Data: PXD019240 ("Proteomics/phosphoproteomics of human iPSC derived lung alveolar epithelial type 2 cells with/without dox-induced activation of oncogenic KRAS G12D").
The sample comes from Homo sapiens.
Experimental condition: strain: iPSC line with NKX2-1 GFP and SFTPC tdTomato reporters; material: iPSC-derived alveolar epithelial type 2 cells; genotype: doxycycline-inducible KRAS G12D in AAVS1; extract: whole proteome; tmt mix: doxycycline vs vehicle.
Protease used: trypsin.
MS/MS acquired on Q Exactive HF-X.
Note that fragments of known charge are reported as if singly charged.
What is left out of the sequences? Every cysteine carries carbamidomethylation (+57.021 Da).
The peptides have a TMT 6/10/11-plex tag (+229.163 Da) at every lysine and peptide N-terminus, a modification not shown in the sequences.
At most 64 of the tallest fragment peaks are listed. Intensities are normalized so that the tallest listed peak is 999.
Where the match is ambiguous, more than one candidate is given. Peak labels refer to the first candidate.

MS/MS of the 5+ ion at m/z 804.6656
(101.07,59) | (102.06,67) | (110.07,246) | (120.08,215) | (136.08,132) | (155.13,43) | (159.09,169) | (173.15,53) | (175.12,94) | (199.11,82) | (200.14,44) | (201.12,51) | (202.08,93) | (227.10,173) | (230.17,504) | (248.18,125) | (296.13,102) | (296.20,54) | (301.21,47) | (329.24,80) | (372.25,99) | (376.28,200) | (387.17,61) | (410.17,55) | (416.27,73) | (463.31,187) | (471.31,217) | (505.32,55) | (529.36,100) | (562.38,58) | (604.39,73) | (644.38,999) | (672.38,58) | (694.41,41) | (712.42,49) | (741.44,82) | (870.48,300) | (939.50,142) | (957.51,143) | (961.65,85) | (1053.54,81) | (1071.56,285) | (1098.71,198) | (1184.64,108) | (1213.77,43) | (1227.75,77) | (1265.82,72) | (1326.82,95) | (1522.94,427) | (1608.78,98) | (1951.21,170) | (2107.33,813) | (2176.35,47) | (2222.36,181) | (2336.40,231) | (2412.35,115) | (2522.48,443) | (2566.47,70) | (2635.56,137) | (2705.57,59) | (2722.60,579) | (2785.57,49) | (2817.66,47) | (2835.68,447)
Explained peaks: 376.28 -> y1+ +K, 505.32 -> y2+ +E, 604.39 -> y3+ +V, 961.65 -> y4+ +K, 1098.71 -> y5+ +H, 1227.75 -> y6+ +E, 1326.82 -> y7+ +V, 1522.94 -> y9+ +PV, 2107.33 -> y13+, 2222.36 -> y14+ +N(deam), 2336.40 -> y15+ +N, 2522.48 -> y16+ +W, 2635.56 -> y17+ +I, 2722.60 -> y18+ +S, 2835.68 -> y19+ +I, 329.24 -> b1+ +V, 416.27 -> b2+ +S, 529.36 -> b3+ +I, 644.38 -> b4+ +D, 741.44 -> b5+ +P, 870.48 -> b6+ +E, 957.51 -> b7+ +S, 1071.56 -> b8+ +N, 1184.64 -> b9+ +I, 2705.57 -> y18-NH3+, 2817.66 -> y19-H2O+, 939.50 -> b7-H2O+, 1053.54 -> b8-H2O+, 199.11 -> int(PE-CO), 201.12 -> int(SI), 202.08 -> int(SN), 227.10 -> int(PE), 296.20 -> int(PVV), 102.06 -> Imm-E, 110.07 -> Imm-H, 159.09 -> Imm-W, 230.17 -> tag ion
What it could be:
#1 VSIDPESNIISIWNN(deam)GKGIPVVEHKVEK, probability 80%
#2 VSIDPESNIISIWN(deam)NGKGIPVVEHKVEK, probability 10%
Same sequence; the site is what is uncertain.
Organism: Homo sapiens